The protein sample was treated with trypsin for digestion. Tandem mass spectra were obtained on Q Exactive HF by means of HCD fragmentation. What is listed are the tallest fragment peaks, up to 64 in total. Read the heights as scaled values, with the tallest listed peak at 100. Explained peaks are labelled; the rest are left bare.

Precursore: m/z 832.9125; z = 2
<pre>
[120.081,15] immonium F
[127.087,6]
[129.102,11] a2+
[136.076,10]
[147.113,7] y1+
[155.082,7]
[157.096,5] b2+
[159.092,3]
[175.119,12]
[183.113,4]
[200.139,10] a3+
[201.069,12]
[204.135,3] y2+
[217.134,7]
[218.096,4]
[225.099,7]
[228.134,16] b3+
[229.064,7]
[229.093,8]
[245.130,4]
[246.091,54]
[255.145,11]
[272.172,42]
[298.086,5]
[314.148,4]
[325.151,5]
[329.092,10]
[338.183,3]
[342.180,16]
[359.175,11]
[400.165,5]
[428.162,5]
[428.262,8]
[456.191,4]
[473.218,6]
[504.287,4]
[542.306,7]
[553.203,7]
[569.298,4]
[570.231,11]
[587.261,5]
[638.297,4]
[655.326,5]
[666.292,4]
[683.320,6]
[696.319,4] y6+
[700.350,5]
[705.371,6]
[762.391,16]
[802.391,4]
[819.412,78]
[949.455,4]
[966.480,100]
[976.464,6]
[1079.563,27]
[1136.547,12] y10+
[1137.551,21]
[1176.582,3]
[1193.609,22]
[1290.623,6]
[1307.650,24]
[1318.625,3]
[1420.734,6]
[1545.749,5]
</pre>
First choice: VGAGPFPTELFDETGK
Match confidence: probable, 90%
Alternatives: none close
Formula: C76H113N17O25; Intensity explained: 11%; Bonds covered: 6 of 15; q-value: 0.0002; Precursor neutral mass: 1663.810 Da
Likely co-fragmented peptide: MNLNNLFGGYNGVPR, 2+, precursor 833.41. Ions: y1+ 175.119, b2+ 246.091, y2+ 272.172, b3+ 359.175, y4+ 428.262, b4+ 473.218, y5+ 542.306, b5+ 587.261, b6+ 700.350, y6+ 705.371, y7+ 762.391, y8+ 819.412, y9+ 966.480, y10+ 1079.563, y11+ 1193.609, y12+ 1307.650, y13+ 1420.734